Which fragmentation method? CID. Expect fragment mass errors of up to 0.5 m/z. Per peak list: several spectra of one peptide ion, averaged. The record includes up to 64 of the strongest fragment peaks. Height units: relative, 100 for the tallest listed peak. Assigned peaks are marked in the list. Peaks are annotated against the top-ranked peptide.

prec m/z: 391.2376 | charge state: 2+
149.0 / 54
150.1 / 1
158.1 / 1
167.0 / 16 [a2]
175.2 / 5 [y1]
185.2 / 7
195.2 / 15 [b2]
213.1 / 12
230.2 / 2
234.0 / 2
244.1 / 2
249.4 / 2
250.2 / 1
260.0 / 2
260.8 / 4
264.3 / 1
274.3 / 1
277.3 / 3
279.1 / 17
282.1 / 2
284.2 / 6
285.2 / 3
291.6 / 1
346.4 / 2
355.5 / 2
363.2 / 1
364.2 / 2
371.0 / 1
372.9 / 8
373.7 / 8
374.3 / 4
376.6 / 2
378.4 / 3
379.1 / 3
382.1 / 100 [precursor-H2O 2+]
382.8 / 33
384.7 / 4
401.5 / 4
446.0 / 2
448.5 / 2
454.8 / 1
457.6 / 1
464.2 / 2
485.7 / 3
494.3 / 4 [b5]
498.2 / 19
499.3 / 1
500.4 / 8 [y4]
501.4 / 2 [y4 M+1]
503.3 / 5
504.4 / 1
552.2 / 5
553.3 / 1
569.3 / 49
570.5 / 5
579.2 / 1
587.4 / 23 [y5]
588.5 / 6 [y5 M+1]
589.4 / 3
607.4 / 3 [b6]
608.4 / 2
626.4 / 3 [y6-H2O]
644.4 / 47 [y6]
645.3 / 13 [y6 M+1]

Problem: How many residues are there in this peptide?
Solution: 7 residues.

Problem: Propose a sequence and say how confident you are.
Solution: HGSVLLR (confident)

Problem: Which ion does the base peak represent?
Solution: m/z 382.1, ion precursor-H2O 2+, the whole peptide after loss of water.

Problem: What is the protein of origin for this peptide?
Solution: NuA4 acetyltransferase complex subunit Tra2 (tra2, Q10064), residues 667 to 673.